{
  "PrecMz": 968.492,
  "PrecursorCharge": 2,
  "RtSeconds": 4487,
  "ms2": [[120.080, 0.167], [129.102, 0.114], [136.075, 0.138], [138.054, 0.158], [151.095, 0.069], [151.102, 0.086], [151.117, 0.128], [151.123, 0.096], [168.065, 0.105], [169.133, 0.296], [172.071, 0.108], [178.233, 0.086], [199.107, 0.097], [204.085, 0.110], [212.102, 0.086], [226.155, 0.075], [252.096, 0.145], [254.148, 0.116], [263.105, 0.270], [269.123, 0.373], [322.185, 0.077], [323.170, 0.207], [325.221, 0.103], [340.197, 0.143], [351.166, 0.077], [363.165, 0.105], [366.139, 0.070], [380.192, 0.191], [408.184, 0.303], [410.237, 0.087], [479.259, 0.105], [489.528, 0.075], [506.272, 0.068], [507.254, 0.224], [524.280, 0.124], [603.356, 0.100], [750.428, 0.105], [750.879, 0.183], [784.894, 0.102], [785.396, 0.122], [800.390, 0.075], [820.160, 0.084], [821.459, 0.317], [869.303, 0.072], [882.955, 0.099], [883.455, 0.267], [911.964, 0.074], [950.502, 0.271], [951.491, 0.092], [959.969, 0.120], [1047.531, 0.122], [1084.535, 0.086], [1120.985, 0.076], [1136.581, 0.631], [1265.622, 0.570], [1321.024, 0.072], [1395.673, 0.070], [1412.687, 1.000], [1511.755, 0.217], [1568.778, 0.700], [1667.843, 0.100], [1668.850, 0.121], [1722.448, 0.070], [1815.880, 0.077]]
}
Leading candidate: NGPVGVFEWEAFARGTKA (confidence 99%)
Modifications: none | Chemical formula: C89H130N24O25 | Matched intensity: 60% | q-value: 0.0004 | Residues the ladder does not order: N1-G2, A13-A18
Assigned peaks:
ion	m/z
y6	603.356
y7	750.428
y8	821.459
y9	950.502
y10	1136.581
y11	1265.622
y12	1412.687
y13	1511.755
y14	1568.778
y14++	784.894
y15	1667.843
y16++	882.955
b2	172.071
b3	269.123
b6	524.280
b8	800.390
y12-NH3	1395.673
b3-NH3	252.096
b4-NH3	351.166
b5-NH3	408.184
b6-H2O	506.272
b6-NH3	507.254
prec-NH3++	959.969
internal-GPV	254.148
imm(F)	120.080
y14++ M+1	785.396
y15 M+1	1668.850

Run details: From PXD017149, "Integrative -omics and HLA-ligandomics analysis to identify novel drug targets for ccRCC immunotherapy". Sample species: Homo sapiens. Sample conditions: material: tumor tissue; clinical group: clear cell renal cell carcinoma; extract: HLA class II peptides (Tü39 and L243 immunoprecipitation). No enzymatic digestion preceded the measurement of these peptides. Instrument = LTQ Orbitrap; fragmentation = HCD.